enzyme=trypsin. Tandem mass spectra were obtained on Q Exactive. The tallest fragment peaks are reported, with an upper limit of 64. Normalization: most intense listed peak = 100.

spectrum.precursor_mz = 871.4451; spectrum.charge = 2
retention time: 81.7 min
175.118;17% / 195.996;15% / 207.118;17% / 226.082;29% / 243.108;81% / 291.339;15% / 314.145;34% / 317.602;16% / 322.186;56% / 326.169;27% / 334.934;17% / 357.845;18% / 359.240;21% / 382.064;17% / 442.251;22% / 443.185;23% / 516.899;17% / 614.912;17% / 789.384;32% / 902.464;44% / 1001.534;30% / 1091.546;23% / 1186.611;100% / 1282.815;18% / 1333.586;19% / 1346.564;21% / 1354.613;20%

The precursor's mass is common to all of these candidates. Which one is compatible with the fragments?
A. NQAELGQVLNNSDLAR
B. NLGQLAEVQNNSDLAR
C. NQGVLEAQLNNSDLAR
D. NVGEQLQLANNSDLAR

Candidate A: NQAELGQVLNNSDLAR.

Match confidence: near certain
Annotated peaks:
ion	m/z
y1	175.118
b2-NH3	226.082
b2	243.108
b3	314.145
y3	359.240
b4	443.185
y7	789.384
y8	902.464
y9	1001.534
y11	1186.611